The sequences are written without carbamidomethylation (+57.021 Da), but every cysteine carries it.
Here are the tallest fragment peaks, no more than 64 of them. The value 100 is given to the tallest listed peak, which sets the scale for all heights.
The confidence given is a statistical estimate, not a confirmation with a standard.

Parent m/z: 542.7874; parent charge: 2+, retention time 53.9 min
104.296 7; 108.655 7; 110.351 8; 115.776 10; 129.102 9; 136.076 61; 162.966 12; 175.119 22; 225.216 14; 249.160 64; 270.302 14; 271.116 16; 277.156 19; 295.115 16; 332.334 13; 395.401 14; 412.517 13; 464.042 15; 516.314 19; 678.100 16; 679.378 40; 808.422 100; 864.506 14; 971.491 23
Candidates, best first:
#1 LYEYIIDR - 99%
PTMs: none
Mass error: +0.2 ppm
Explained intensity: 64%
Bond coverage: 5 of 7
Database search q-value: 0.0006
Protein's organism: Plasmodium berghei
Precursor neutral mass: 1083.560 Da
Order taken from the database: I5-D7
Fragment assignments: 175.119 [y1 +R] | 516.314 [y4 +IID] | 679.378 [y5 +Y] | 808.422 [y6 +E] | 971.491 [y7 +Y] | 277.156 [b2 +LY] | 249.160 [a2] | 136.076 [Y immonium]

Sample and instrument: The origin of the sample is Plasmodium berghei ANKA. The sample: strain: ANKA. The proteins had been digested by trypsin. The spectra were recorded on Orbitrap Fusion Lumos.